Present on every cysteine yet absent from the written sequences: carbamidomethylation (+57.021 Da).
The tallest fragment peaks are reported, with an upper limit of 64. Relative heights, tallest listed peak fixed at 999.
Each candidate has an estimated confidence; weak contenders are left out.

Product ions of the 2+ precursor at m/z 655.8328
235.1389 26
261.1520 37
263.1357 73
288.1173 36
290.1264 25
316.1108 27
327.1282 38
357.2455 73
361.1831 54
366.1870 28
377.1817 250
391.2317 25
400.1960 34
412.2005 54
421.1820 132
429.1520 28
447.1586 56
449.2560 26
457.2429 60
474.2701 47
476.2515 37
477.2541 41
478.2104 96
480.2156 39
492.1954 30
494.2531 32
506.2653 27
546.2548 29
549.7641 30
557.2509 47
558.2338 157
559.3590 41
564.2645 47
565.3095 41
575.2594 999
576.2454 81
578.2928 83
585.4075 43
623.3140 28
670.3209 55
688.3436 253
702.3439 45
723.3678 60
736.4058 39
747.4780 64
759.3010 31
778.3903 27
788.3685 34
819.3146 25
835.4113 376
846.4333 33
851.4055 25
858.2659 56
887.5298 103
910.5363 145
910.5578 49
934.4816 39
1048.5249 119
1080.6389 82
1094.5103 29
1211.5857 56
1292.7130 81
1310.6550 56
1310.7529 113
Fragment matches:
mz,ion
261.15,y_2
263.14,b_2
377.18,b_3
421.18,y_3
429.15,PGCN internal
474.27,NVFL internal
476.25,b_4
478.21,y_4
558.23,y_5-NH3
575.26,y_5
623.31,b_5
688.34,y_6
736.41,b_6
835.41,y_7
934.48,y_8
1048.52,y_9
1310.66,parent
Rank 1: YVNVFLPGCNK
Estimated probability: 99%
Modifications: only the fixed ones
Elemental formula: C60H91N15O16S
Monoisotopic mass: 1309.6489 Da
Error: +1.6 ppm
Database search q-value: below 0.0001
Order taken from the database: Y1-V2, N10-K11

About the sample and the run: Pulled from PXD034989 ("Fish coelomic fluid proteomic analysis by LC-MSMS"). Digestion protease: trypsin. Note that the instrument was timsTOF Pro.